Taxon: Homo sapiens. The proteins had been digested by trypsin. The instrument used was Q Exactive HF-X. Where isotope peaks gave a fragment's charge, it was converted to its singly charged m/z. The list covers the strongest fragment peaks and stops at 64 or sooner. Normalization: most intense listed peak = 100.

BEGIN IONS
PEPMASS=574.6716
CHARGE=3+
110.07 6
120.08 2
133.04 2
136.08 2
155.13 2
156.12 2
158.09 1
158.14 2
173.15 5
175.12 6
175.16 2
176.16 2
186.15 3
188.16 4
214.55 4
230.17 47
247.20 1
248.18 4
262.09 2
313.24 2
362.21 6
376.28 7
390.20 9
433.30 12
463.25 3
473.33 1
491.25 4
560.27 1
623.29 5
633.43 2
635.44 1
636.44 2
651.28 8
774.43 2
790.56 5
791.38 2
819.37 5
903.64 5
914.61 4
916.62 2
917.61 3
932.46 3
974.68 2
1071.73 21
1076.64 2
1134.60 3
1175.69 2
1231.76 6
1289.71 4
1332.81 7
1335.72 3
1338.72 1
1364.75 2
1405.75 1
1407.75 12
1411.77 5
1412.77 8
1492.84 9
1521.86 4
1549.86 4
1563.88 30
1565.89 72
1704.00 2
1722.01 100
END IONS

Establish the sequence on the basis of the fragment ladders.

The 3+ precursor at m/z 574.6716 corresponds to a neutral mass of 1720.993 Da.

For the y series, read from the C-terminus and start from water plus a proton (19.018):
y1 376.28: +357.26 = K(+229.16)
y2 433.30: +57.02 = G
y3 790.56: +357.26 = K(+229.16)
y4 903.64: +113.08 = L/I
y5 974.68: +71.04 = A
y6 1071.73: +97.05 = P
y7 1231.76: +160.03 = C(+57.02)
y8 1332.81: +101.05 = T
Delta mass, final y ion to intact peptide (MH+): 389.19 = C(+57.02) with the terminal +229.16

In the b series, reading runs from the N-terminus and begins at a proton (1.007):
b1 390.20: +389.19 = C(+57.02) with the terminal +229.16
b2 491.25: +101.05 = T
b3 651.28: +160.03 = C(+57.02)
b5 819.37: +168.09 = a gap that may be A + P (this step gives no order)
b6 932.46: +113.09 = L/I
b7 1289.71: +357.25 = K(+229.16)
Difference between MH+ less water and the last b ion: 414.28 = a gap that may be G + K(+229.16) (this step gives no order)

Match: [TMT6plex]-C[Carbamidomethyl]TC[Carbamidomethyl]PALK[TMT6plex]GK[TMT6plex], calculated mass 1720.994 Da. These steps cannot tell L from I.

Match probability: 99%
Peak annotations: {"376.28": "y1", "433.30": "y2", "790.56": "y3", "903.64": "y4", "974.68": "y5", "1071.73": "y6", "1231.76": "y7", "1332.81": "y8", "390.20": "b1", "491.25": "b2", "651.28": "b3", "819.37": "b5", "932.46": "b6", "1289.71": "b7", "362.21": "a1", "463.25": "a2", "623.29": "a3", "791.38": "a5", "1722.01": "parent", "133.04": "C(cam) immonium", "230.17": "whole tag"}